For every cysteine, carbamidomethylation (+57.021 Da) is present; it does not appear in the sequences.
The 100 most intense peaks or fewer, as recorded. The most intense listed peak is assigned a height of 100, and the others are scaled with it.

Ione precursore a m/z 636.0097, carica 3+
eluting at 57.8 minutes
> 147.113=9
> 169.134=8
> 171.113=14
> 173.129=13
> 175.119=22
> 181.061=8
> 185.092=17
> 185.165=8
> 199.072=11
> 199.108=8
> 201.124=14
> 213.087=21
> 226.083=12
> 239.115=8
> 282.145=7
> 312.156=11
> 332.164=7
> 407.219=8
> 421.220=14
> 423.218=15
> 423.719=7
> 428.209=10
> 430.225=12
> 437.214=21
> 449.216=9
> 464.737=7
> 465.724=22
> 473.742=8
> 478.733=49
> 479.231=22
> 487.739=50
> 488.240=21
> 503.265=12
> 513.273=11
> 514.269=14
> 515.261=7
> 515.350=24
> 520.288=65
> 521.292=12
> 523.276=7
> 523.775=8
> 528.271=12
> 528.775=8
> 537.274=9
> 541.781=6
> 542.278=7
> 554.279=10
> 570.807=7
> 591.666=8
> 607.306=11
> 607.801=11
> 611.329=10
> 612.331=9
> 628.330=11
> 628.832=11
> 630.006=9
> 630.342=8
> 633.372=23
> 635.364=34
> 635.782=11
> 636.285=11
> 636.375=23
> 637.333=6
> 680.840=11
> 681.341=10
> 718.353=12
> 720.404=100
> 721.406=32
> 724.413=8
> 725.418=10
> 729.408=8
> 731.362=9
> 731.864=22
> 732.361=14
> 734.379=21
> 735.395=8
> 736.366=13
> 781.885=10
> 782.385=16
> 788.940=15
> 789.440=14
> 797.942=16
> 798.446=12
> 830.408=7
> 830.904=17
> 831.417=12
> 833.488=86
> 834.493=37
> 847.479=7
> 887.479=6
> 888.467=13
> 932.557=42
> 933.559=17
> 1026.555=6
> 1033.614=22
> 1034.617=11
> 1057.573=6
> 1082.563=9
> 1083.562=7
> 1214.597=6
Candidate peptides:
1. DPVHTVSHTVISLPTFR, 99%
PTMs: none; Elemental formula: C86H136N24O25; Precursor error: -1.9 ppm; Intensity explained: 61%; Backbone bonds with an ion: 11 of 16; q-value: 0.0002; From protein: Fibulin-1 (Fbln1, Q08879); Location: 593-609; Species: Mus musculus; Measured neutral mass: 1905.007 Da
Peak identities: 175.119 -> y1 | 520.288 -> y4 | 633.372 -> y5 | 720.404 -> y6 | 833.488 -> y7 | 932.557 -> y8 | 1033.614 -> y9 | 729.408 -> y13++ | 797.942 -> y14++ | 847.479 -> y15++ | 213.087 -> b2 | 312.156 -> b3 | 449.216 -> b4 | 736.366 -> b7 | 437.214 -> b8++ | 487.739 -> b9++ | 537.274 -> b10++ | 503.265 -> y4-NH3 | 788.940 -> y14-H2O++ | 887.479 -> y16-NH3++ | 718.353 -> b7-H2O | 428.209 -> b8-H2O++ | 478.733 -> b9-H2O++ | 528.271 -> b10-H2O++ | 628.330 -> b12-H2O++ | 185.092 -> a2 | 421.220 -> a4 | 630.006 -> p-H2O+++ | 171.113 -> PT-CO internal | 173.129 -> TV-CO internal | 199.108 -> PT internal | 201.124 -> TV internal | 239.115 -> HT internal | 479.231 -> b9-H2O++ isotope | 488.240 -> b9++ isotope | 521.292 -> y4 isotope | 528.775 -> b10-H2O++ isotope | 628.832 -> b12-H2O++ isotope | 630.342 -> p-H2O+++ isotope | 721.406 -> y6 isotope | 789.440 -> y14-H2O++ isotope | 798.446 -> y14++ isotope | 834.493 -> y7 isotope | 933.559 -> y8 isotope | 1034.617 -> y9 isotope

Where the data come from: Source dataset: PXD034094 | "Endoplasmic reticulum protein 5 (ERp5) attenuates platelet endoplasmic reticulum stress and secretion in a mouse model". Source organism: Mus musculus. Experimental condition: genotype: wild type; material: platelet releasate; treatment: thrombin 0.5 U/ml; time: 5 min; sex: male. Digested with trypsin. The instrument in this experiment was Q Exactive HF; ions were fragmented by HCD.